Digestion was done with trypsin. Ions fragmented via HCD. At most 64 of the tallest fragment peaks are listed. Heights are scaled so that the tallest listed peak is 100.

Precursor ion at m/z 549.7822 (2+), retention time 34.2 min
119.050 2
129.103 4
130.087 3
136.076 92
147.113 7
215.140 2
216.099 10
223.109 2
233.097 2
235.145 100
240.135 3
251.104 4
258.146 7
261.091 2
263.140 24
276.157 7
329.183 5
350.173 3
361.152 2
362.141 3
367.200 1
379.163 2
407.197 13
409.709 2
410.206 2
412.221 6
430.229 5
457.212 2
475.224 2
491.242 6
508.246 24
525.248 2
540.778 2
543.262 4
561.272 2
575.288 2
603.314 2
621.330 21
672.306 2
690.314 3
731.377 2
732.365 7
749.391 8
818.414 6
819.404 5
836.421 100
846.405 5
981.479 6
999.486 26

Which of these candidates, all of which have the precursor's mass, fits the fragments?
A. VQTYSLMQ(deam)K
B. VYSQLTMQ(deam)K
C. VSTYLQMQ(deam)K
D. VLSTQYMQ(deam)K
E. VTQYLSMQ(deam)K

B, VYSQLTMQ(deam)K.

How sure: 99%
Peak labels:
y1 147.113
y2 276.157
y3 407.197
y4 508.246
y5 621.330
y6 749.391
y7 836.421
y8 999.486
b2 263.140
b3 350.173
y1-18 129.103
y1-17 130.087
y2-18 258.146
y5-18 603.314
y6-18 731.377
y6-17 732.365
y7-18 818.414
y7-18^2 409.709
y7-17^2 410.206
y8-18 981.479
y8-18^2 491.242
a2 235.145
precursor-18^2 540.778
int. LT 215.140
int. SQ 216.099
int. YS-28 223.109
int. TM 233.097
int. YS 251.104
int. MQ(deam) 261.091
int. SQL 329.183
int. YSQ-18 361.152
int. TMQ(deam) 362.141
int. YSQ 379.163
int. SQLT 430.229
int. LTMQ(deam) 475.224
imm Y 136.076